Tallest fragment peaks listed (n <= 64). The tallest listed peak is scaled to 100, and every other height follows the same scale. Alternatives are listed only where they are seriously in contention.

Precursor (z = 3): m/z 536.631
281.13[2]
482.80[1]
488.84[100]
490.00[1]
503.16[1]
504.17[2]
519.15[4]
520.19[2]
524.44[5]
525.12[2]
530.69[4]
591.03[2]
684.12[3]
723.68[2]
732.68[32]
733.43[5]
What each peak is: 591.03 is y9(2+), 684.12 is y11(2+) +SV, 732.68 is y12(2+) +P, 488.84 is y12(3+), 530.69 is prec-18(3+)
Peptide call: GSPSVIFEDIFIRK
Estimated probability: 60%
Precursor neutral mass: 1606.871 Da

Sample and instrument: Derived from Magallana gigas. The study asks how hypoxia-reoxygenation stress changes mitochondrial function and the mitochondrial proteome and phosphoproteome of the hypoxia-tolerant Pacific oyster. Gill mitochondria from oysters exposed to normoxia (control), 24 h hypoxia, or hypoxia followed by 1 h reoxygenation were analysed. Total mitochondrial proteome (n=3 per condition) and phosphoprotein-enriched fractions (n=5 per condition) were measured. Recorded for this sample: material: gill mitochondria; extract: phosphoprotein-enriched mitochondrial proteins. Digestion: trypsin. The fragment scans are low resolution (about ±0.5 m/z).